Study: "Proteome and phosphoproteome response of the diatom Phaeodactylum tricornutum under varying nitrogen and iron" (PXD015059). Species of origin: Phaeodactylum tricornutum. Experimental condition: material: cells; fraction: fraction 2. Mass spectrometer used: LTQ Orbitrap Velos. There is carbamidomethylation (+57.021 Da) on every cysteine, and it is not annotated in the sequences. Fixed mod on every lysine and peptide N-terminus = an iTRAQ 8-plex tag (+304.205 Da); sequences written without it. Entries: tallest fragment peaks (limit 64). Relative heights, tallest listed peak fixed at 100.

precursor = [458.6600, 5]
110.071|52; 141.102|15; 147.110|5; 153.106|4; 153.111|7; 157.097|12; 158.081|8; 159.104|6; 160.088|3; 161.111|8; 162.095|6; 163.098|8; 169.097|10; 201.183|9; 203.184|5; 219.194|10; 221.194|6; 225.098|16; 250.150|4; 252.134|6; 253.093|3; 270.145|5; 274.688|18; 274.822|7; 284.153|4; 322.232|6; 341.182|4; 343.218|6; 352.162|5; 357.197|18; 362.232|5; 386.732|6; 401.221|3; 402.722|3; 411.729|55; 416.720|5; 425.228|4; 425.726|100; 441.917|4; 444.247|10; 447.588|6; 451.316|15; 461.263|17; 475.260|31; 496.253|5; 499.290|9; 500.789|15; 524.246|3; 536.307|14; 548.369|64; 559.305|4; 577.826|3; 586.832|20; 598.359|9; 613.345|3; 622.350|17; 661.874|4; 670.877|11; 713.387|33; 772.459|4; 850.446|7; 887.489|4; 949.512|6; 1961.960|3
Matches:
* GHVDHVPATALDSHPK 99%
Molecular formula: C87[13C]14H161N29[15N]2O29; Monoisotopic mass: 2288.2487 Da; Precursor mass error: +6.5 ppm; Order taken from the database: none
Explained peaks:
110.071	immonium H
141.102	internal-PA-CO
169.097	internal-PA
225.098	internal-SH
250.150	b2++
252.134	internal-PAT-H2O
253.093	internal-DH
270.145	internal-PAT
274.688	y2++
284.153	b5+++
341.182	internal-PATA
343.218	y3++
352.162	internal-HVD
357.197	b4++
362.232	b1
386.732	y4++
416.720	b5-H2O++
425.726	b5++
444.247	y5++
447.588	y10+++
451.316	y1
475.260	b6++
499.290	b2
500.789	y6++
536.307	y7++
548.369	y2
559.305	b8++
577.826	y8-H2O++
586.832	y8++
598.359	b3
613.345	y9-H2O++
622.350	y9++
661.874	y10-H2O++
670.877	y10++
713.387	b4
772.459	y4
850.446	b5
887.489	y5
949.512	b6